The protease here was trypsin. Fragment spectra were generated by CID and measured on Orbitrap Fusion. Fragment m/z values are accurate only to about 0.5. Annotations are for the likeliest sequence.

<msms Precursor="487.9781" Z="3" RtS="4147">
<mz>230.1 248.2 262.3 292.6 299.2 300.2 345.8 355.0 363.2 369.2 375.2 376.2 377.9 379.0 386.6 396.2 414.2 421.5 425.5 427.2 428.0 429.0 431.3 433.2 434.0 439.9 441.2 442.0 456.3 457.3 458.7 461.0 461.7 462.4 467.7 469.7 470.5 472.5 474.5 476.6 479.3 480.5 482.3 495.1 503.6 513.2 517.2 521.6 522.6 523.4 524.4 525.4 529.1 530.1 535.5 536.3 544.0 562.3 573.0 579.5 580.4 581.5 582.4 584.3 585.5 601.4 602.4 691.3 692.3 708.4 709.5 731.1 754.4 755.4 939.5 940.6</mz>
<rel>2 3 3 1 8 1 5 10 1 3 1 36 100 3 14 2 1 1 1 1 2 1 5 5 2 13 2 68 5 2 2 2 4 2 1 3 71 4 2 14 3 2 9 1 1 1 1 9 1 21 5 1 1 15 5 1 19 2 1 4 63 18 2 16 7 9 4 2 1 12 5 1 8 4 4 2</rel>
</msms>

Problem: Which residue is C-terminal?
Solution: Lysine [K].

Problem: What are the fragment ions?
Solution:
mz,ion
355.0,y4++
376.2,y1+
377.9,b4++
439.9,y5++
442.0,b5++
456.3,b2+
457.3,b2+ isotope
470.5,b6++
482.3,p-H2O+++
523.4,y2+
524.4,y2+ isotope
544.0,b7++
562.3,y3-H2O+
580.4,y3+
581.5,y3+ isotope
584.3,b3+
585.5,b3+ isotope
691.3,y4-NH3+
692.3,y4-NH3+ isotope
708.4,y4+
709.5,y4+ isotope
754.4,b4+
755.4,b4+ isotope
939.5,b6+
940.6,b6+ isotope

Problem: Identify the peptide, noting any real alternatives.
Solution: [TMT6plex]-ILQK[Acetyl]QGFK[TMT6plex]
Assignment confidence: 0.99

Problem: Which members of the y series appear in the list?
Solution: y1, y2, y3, y4 and y5.

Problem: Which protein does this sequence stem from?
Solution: Dihydrolipoyl dehydrogenase, mitochondrial (DLD, P09622), residues 264 to 271.

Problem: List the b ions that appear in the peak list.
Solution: b2, b3, b4, b5, b6 and b7.